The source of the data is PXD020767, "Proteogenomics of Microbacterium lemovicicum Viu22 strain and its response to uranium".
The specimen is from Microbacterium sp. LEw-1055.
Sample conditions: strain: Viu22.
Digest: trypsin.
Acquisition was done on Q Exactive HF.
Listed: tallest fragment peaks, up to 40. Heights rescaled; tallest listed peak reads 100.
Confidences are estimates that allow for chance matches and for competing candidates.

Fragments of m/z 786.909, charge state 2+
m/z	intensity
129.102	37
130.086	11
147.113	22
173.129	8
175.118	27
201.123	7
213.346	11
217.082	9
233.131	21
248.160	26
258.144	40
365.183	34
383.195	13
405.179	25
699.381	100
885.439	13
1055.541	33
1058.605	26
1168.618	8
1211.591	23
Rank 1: TGVM[Oxidation]IGIADPVEQAR
Est. probability: 0.90
Modified residues: oxidation on M4
Elemental formula: C66H113N19O23S
Theoretical neutral mass: 1571.7977 Da
Share of listed intensity explained: 50%
Order taken from the database: T1-V3, G6-I7, A8-D9, P10-A14
Assignments:
699.381: y6
258.144: b3
1055.541: y10
175.118: y1
405.179: b4
885.439: y8
1168.618: y11